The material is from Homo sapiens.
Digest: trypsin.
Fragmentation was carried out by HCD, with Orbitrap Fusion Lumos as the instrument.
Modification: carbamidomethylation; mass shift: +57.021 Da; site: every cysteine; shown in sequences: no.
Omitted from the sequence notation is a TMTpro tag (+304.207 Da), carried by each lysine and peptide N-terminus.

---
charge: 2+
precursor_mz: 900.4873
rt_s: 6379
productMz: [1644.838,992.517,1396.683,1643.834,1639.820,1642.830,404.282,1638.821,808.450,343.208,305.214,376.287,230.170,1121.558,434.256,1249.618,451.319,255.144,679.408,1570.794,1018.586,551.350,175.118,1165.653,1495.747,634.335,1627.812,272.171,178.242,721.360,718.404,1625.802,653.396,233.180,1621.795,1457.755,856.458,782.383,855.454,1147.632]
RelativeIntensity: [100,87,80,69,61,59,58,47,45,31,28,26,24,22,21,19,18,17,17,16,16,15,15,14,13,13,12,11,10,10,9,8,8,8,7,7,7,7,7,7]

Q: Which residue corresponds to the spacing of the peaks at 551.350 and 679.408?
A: The spacing comes out at 128.058. That corresponds to glutamine (Q), residue mass 128.059.

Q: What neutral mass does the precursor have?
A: 1798.960 Da. Working: subtract the proton mass 1.00728 from the m/z, then multiply by 2.

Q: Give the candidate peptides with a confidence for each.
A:
1) VFQEPLFYEAPR (0.99)

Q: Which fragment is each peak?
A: [(175.118, "y1+"), (255.144, "y2-NH3+"), (272.171, "y2+"), (305.214, "intact tag"), (343.208, "y3+"), (376.287, "a1+"), (404.282, "b1+"), (551.350, "b2+"), (679.408, "b3+"), (782.383, "y6+"), (808.450, "b4+"), (992.517, "y8+"), (1018.586, "b6+"), (1121.558, "y9+"), (1165.653, "b7+"), (1249.618, "y10+"), (1396.683, "y11+"), (1457.755, "b9+")]

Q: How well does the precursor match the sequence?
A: The calculated value is m/z 900.4862, and the resulting error is +1.2 ppm.

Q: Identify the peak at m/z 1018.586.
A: You are looking at b6+ at m/z 1018.586, which corresponds to the first 6 residues (VFQEPL), charge 1+.